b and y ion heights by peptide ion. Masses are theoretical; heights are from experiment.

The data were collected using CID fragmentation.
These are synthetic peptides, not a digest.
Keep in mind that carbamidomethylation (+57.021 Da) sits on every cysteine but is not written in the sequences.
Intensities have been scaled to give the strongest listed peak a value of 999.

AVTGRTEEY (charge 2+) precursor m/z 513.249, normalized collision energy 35
171.113 Th / 180 b2, 182.081 Th / 210 y1, 272.160 Th / 70 b3, 293.669 Th / 20 b6^2+, 311.124 Th / 80 y2, 422.712 Th / 140 b8^2+,
428.196 Th / 809 y7^2+, 440.166 Th / 20 y3, 477.730 Th / 60 y8^2+, 485.283 Th / 80 b5, 541.214 Th / 30 y4, 586.331 Th / 30 b6,
697.315 Th / 40 y5, 715.373 Th / 230 b7, 754.337 Th / 180 y6, 844.416 Th / 579 b8, 855.384 Th / 999 y7

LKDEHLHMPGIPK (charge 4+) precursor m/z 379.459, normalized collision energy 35
147.113 Th / 40 y1, 242.186 Th / 90 b2, 243.632 Th / 30 b4^2+, 244.166 Th / 290 y2, 246.138 Th / 10 b6^3+, 256.166 Th / 839 y5^2+,
260.479 Th / 30 y7^3+, 291.824 Th / 40 b7^3+, 298.174 Th / 10 y8^3+, 312.161 Th / 40 b5^2+, 321.686 Th / 110 y6^2+, 335.504 Th / 130 b8^3+,
343.860 Th / 60 y9^3+, 357.213 Th / 370 b3, 367.855 Th / 100 b9^3+, 368.703 Th / 40 b6^2+, 386.862 Th / 370 b10^3+, 390.215 Th / 20 y7^2+,
414.271 Th / 150 y4, 425.217 Th / 130 y11^3+, 437.233 Th / 999 b7^2+, 446.757 Th / 100 y8^2+, 456.908 Th / 70 b12^3+, 467.915 Th / 160 y12^3+,
486.256 Th / 20 b4, 502.753 Th / 609 b8^2+, 511.324 Th / 719 y5, 515.287 Th / 20 y9^2+, 579.790 Th / 579 b10^2+, 623.315 Th / 20 b5,
636.332 Th / 310 b11^2+, 637.322 Th / 100 y11^2+, 642.364 Th / 20 y6

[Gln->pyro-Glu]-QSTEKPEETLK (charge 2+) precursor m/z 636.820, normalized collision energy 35
260.197 Th / 20 y2, 300.119 Th / 10 b3, 358.695 Th / 10 y6^2+, 361.245 Th / 70 y3, 422.742 Th / 90 y7^2+, 429.162 Th / 10 b4,
490.287 Th / 80 y4, 537.787 Th / 40 y9^2+, 557.257 Th / 20 b5, 619.330 Th / 120 y5, 716.383 Th / 999 y6, 783.352 Th / 60 b7,
844.477 Th / 130 y7, 912.395 Th / 50 b8, 973.520 Th / 10 y8, 1013.442 Th / 40 b9, 1126.526 Th / 60 b10

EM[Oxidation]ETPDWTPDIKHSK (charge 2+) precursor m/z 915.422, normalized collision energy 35
371.204 Th / 184 y3, 406.128 Th / 26 b3, 499.299 Th / 131 y4, 507.176 Th / 79 b4, 556.298 Th / 79 y9^2+, 604.228 Th / 26 b5,
612.383 Th / 447 y5, 613.812 Th / 53 y10^2+, 662.338 Th / 315 y11^2+, 712.862 Th / 210 y12^2+, 719.255 Th / 79 b6, 727.410 Th / 79 y6,
730.324 Th / 53 b12^2+, 777.383 Th / 131 y13^2+, 798.854 Th / 79 b13^2+, 824.462 Th / 736 y7, 842.370 Th / 315 b14^2+, 850.901 Th / 315 y14^2+,
925.510 Th / 394 y8, 1006.382 Th / 184 b8, 1111.589 Th / 789 y9, 1218.462 Th / 131 b10, 1226.616 Th / 79 y10, 1323.669 Th / 999 y11,
1331.546 Th / 105 b11, 1424.717 Th / 131 y12, 1459.641 Th / 79 b12, 1553.759 Th / 53 y13

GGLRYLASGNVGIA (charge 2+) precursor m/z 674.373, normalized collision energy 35
260.160 Th / 20 y3, 359.229 Th / 20 y4, 384.235 Th / 20 b4, 495.262 Th / 10 b10^2+, 530.293 Th / 40 y6, 544.796 Th / 100 b11^2+,
547.299 Th / 20 b5, 573.307 Th / 130 b12^2+, 617.325 Th / 100 y7, 629.849 Th / 999 b13^2+, 660.383 Th / 70 b6, 688.362 Th / 50 y8,
731.420 Th / 130 b7, 801.446 Th / 90 y9, 818.452 Th / 50 b8, 875.473 Th / 20 b9, 964.510 Th / 10 y10, 989.516 Th / 50 b10,
1088.585 Th / 130 b11, 1145.606 Th / 90 b12